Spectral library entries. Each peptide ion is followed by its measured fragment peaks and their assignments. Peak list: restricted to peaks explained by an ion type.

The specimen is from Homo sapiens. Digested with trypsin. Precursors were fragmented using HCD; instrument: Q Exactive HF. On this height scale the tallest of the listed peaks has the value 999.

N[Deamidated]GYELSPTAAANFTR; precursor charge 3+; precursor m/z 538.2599
112.086,69 <R-17 immonium>
120.081,504 <F immonium>
136.075,999 <Y immonium>
158.092,37 <y1-17>
175.118,285 <y1>
259.138,35 <y2-17>
276.166,78 <y2>
423.233,71 <y3>
520.252,39 <y4-17>
578.247,35 <b5>
608.312,253 <y5>
665.273,97 <b6>
679.349,246 <y6>
750.389,176 <y7>
851.438,69 <y8>
Est. probability: 95%

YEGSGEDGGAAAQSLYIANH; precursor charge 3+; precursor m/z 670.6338
143.081,93 <int(AA)>
156.077,609 <y1>
173.128,150 <int(SL-28)>
198.087,136 <int(QS-18)>
200.102,266 <int(AQ)>
201.122,85 <int(SL)>
216.097,63 <int(QS)>
249.159,242 <int(LY-28)>
252.109,132 <y2-18>
253.091,294 <y2-17>
265.118,490 <a2>
270.119,615 <y2>
277.154,160 <int(LY)>
293.112,316 <b2>
324.132,178 <y3-17>
341.156,907 <y3>
350.135,80 <b3>
364.185,143 <int(SLY)>
454.237,659 <y4>
477.272,56 <int(SLYI)>
600.277,147 <y5-17>
617.304,999 <y5>
623.232,56 <b6>
730.380,301 <y6>
795.285,140 <b8>
799.409,60 <y7-18>
817.418,520 <y7>
834.286,277 <b9-18>
852.288,265 <b9>
905.318,308 <b10-18>
923.330,485 <b10>
928.459,255 <y8-17>
945.471,56 <y8>
976.357,218 <b11-18>
994.370,392 <b11>
1016.511,90 <y9>
1065.411,76 <b12>
Est. probability: 99%

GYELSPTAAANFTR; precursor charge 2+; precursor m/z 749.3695
120.081,323 <F immonium>
136.075,596 <Y immonium>
158.092,62 <y1-17>
171.112,68 <int(PT-28)>
173.128,37 <int(LS-28)>
175.119,292 <y1>
193.097,472 <a2>
199.108,39 <int(PT)>
201.123,39 <int(LS)>
215.139,139 <int(EL-28)>
221.091,427 <b2>
225.123,34 <int(EL-18)>
243.133,52 <int(EL)>
341.180,39 <int(PTAA)>
350.134,303 <b3>
423.230,52 <y3>
474.744,55 <y9^2>
608.312,36 <y5>
679.351,119 <y6>
931.462,47 <y9-17>
948.487,999 <y9>
1035.519,484 <y10>
Est. probability: 99%

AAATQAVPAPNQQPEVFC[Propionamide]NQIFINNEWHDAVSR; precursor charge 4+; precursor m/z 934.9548
262.151,134 <y2>
301.150,231 <int(ATQ)>
315.164,115 <b4>
326.170,125 <int(PEV)>
340.160,530 <int(PNQ)>
372.185,135 <int(AATQ)>
425.214,110 <b5-18>
432.255,474 <y4>
443.220,205 <b5>
468.217,547 <int(PNQQ)>
496.254,279 <b6-18>
508.251,246 <int(PAPNQ)>
514.259,530 <b6>
547.282,327 <y5>
595.321,458 <b7-18>
613.328,423 <b7>
636.311,834 <int(PAPNQQ)>
684.343,473 <y6>
744.352,212 <y12^2>
744.854,255 <y12^2 isotope>
830.405,104 <y20^3>
870.417,430 <y7>
921.952,88 <y15^2>
999.448,100 <y8>
1082.501,282 <y17^2>
1113.499,303 <y9>
1132.034,108 <y18^2>
1132.541,198 <y18^2 isotope>
1227.549,681 <y10>
1236.571,289 <y20-17^2>
1245.089,846 <y20^2>
1340.635,431 <y11>
1470.680,117 <y12-17>
1487.703,999 <y12>
1600.792,243 <y13>
Est. probability: 99%